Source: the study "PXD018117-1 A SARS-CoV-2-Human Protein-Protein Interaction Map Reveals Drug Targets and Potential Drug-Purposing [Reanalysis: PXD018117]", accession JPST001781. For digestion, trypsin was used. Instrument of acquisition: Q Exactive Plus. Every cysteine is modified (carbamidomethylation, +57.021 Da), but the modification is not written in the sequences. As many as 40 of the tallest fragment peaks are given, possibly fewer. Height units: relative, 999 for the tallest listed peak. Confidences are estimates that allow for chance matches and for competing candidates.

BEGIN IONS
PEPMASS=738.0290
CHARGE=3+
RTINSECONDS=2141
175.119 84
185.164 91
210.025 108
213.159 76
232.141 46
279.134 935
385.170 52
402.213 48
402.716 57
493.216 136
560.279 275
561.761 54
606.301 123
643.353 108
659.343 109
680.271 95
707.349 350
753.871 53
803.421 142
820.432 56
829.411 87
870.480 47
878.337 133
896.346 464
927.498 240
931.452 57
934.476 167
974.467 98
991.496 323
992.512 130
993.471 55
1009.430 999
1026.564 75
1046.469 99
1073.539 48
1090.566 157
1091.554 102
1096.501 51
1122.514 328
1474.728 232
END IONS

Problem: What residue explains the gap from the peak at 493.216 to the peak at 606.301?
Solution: Measured gap 113.085 versus residue mass 113.084: a match to leucine or isoleucine (L/I).

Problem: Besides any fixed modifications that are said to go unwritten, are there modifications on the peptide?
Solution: Yes, specifically oxidation on M18.

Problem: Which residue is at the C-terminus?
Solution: Arginine [R].

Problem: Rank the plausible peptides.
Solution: HNNQGESELIVGNLTLNM[Oxidation]GR
Assignment confidence: high
Other candidates: nothing close

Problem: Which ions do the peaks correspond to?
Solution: 175.12 = y1; 185.16 = int(IV-CO); 213.16 = int(IV); 232.14 = y2; 493.22 = y4; 561.76 = b10++; 606.30 = y5; 643.35 = y6-CH4SO; 680.27 = b6; 707.35 = y6; 820.43 = y7; 870.48 = y8-CH4SO; 878.34 = b8-H2O; 896.35 = b8; 927.50 = y9-CH4SO; 934.48 = y8; 974.47 = y9-NH3; 991.50 = y9; 1009.43 = b9; 1026.56 = y10-CH4SO; 1073.54 = y10-NH3; 1090.57 = y10; 1122.51 = b10

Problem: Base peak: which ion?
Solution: The signal at m/z 1009.430 is annotated b9: the first 9 residues (HNNQGESEL), charge 1+.

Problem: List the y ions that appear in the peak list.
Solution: y1, y2, y4, y5, y6, y7, y8, y9 and y10.